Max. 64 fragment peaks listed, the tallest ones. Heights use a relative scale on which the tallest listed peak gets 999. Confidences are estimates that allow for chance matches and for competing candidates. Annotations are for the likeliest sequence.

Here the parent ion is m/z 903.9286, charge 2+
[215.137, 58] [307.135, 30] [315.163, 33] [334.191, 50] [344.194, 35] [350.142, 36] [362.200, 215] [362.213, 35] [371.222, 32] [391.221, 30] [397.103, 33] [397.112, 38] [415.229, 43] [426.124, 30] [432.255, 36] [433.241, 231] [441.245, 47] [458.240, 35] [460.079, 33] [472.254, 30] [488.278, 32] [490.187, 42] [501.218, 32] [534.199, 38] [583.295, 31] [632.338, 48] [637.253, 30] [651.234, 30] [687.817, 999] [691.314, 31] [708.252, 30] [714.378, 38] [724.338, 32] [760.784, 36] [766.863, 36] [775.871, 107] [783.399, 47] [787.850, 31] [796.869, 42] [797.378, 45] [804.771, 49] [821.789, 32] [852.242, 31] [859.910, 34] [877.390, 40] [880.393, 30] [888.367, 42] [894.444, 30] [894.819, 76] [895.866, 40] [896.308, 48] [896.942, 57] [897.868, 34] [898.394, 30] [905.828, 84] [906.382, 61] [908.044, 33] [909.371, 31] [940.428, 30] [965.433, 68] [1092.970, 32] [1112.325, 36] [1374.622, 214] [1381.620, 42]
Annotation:
m/z 432.26: y3 +VWK
m/z 632.34: y5 +EA
m/z 965.43: y8 +SDM
m/z 1374.62: y12
m/z 687.82: y12++
m/z 796.87: y14++ +FA
m/z 215.14: b2 +TI
m/z 362.20: b3 +F
m/z 433.24: b4 +A
m/z 787.85: y14-H2O++
m/z 344.19: b3-H2O
m/z 415.23: b4-H2O
m/z 797.38: y14++ isotope
Best match: TIFAPPNTSDMEAVWK
Match probability: 0.90
Mods: none
Matched intensity: 51%
Bonds covered: 6 of 15
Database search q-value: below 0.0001
Termini: one end was not made by the enzyme
Residues the ladder does not order: T1-I2, P5-T8, S9-M11, E12-A13, V14-K16

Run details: Protease used: trypsin. MS/MS acquired on timsTOF Pro.